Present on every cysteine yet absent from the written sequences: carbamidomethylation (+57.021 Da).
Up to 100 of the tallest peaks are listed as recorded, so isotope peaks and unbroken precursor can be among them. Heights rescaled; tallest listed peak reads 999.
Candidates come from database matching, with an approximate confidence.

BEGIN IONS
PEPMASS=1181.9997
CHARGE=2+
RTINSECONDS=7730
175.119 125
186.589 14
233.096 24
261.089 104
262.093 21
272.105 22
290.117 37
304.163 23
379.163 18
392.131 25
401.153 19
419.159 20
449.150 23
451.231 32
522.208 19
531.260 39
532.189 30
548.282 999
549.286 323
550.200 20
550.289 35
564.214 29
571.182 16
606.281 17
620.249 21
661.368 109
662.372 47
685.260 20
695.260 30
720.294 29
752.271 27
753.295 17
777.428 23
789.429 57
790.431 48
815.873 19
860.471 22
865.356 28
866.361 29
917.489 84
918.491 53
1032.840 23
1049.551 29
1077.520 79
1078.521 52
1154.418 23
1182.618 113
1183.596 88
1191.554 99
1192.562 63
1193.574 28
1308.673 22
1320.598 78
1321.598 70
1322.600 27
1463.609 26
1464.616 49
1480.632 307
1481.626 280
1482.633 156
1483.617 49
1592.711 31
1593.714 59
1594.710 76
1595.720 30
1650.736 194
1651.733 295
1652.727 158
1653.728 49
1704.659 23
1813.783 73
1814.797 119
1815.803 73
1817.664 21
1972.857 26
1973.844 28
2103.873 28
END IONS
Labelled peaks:
* 175.119 = y(1)
* 233.096 = a(2)
* 261.089 = b(2)
* 262.093 = b(2) isotope
* 272.105 = int. MGT-H2O
* 290.117 = int. MGT
* 304.163 = y(2)
* 379.163 = int. GTYG
* 392.131 = b(3)
* 419.159 = int. EMGT
* 449.150 = b(4)
* 451.231 = y(3)
* 522.208 = a(5)
* 531.260 = y(4)-NH3
* 532.189 = b(5)-H2O
* 548.282 = y(4)
* 549.286 = y(4) isotope
* 550.200 = b(5)
* 550.289 = y(4) 2nd isotope
* 661.368 = y(5)
* 662.372 = y(5) isotope
* 695.260 = b(6)-H2O
* 752.271 = b(7)-H2O
* 789.429 = y(6)
* 790.431 = y(6) isotope
* 860.471 = y(7)
* 865.356 = b(8)-H2O
* 866.361 = b(8)-H2O isotope
* 917.489 = y(8)
* 918.491 = y(8) isotope
* 1077.520 = y(9)
* 1078.521 = y(9) isotope
* 1154.418 = b(10)-H2O
* 1191.554 = y(10)
* 1192.562 = y(10) isotope
* 1193.574 = y(10) 2nd isotope
* 1320.598 = y(11)
* 1321.598 = y(11) isotope
* 1322.600 = y(11) 2nd isotope
* 1463.609 = y(12)-NH3
* 1480.632 = y(12)
* 1481.626 = y(12) isotope
* 1482.633 = y(12) 2nd isotope
* 1593.714 = y(13)
* 1594.710 = y(13) isotope
* 1595.720 = y(13) 2nd isotope
* 1650.736 = y(14)
* 1651.733 = y(14) isotope
* 1652.727 = y(14) 2nd isotope
* 1653.728 = y(14) 3rd isotope
* 1813.783 = y(15)
* 1814.797 = y(15) isotope
* 1815.803 = y(15) 2nd isotope
Best hit: MEMGTYGICENCGAQIPFER (almost certain, 99%)
Backbone bonds with an ion: 18 of 19 | Organism: Aquifex aeolicus | Observed mass: 2361.985 Da | Order not shown by the fragments: M1-E2

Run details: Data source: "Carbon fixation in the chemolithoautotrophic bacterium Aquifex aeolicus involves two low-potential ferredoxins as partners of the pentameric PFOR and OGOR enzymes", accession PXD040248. Sample organism: Aquifex aeolicus. Experimental condition: strain: VF5; material: cells; medium: SME mineral medium with thiosulfate under H2/CO2; time: late exponential phase; extract: total protein extract (5% SDS), S-Trap digestion. For digestion, trypsin was used. The spectra come from Q Exactive, and fragmentation was by HCD.